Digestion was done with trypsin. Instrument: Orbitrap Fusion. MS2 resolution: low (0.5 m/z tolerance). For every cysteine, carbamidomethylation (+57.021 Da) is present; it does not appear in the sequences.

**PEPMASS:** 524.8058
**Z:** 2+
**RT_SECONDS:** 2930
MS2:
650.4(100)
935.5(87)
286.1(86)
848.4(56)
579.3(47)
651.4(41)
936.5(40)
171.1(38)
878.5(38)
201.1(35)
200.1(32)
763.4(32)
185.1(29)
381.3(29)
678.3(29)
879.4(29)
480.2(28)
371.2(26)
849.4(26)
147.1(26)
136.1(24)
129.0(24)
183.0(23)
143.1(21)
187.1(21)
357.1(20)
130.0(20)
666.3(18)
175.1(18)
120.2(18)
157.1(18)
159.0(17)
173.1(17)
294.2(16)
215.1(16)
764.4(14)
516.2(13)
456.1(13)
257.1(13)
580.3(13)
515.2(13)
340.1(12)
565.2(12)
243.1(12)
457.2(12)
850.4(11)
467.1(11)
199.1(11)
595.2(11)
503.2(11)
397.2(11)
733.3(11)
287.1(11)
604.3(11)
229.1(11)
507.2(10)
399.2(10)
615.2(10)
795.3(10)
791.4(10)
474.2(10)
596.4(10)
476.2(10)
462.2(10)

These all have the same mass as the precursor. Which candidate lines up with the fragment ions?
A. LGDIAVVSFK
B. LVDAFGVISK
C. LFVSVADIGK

A
Matched b and y ions per candidate: 12 for A, 5 for B and 3 for C.

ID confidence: very high, 99%
Fragment assignments:
120.2: immonium F
129.0: y1-H2O
143.1: a2
147.1: y1
171.1: b2
286.1: b3
294.2: y2
371.2: a4
381.3: y3 or b4-H2O
399.2: b4
462.2: y4-H2O
480.2: y4
579.3: y5
580.3: y5+i
650.4: y6
651.4: y6+i
763.4: y7
764.4: y7+i
878.5: y8
935.5: y9
936.5: y9+i